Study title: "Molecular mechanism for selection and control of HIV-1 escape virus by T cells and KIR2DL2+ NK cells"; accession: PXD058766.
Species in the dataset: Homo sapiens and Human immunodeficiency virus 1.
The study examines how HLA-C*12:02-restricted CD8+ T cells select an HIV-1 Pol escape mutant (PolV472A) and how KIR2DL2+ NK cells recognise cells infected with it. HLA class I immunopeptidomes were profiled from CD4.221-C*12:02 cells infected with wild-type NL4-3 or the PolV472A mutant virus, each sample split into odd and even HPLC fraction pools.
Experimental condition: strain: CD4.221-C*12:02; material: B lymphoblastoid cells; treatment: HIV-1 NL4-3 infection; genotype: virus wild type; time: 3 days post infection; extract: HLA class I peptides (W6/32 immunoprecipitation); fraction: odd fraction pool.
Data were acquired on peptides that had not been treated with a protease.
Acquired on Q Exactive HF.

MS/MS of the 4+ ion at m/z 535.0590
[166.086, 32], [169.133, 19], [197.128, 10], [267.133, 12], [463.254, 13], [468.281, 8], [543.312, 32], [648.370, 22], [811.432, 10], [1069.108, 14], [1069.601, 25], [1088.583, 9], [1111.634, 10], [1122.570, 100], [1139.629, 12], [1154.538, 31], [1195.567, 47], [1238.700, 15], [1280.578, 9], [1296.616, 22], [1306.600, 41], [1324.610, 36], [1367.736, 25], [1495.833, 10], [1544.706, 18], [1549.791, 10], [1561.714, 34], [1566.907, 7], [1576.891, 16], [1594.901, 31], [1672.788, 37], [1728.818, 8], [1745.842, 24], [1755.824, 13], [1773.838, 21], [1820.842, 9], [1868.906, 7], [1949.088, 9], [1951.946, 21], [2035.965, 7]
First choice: HEVKLRNYVVEKVPEKLG - 0.90
Modifications: none; Molecular formula: C97H161N27O27; Mass error: +0.6 ppm; Matched intensity: 25%; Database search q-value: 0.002; Protein: L-amino-acid oxidase (IL4I1, Q96RQ9); Observed mass: 2136.207 Da
Peaks accounted for:
ion	m/z
y5	543.312
precursor^2+	1069.108
precursor^2+ M+1	1069.601
a9	1111.634
b9	1139.629
b10	1238.700
b11	1367.736
b12	1495.833
a13	1566.907
b13-18	1576.891
b13	1594.901
b16	1949.088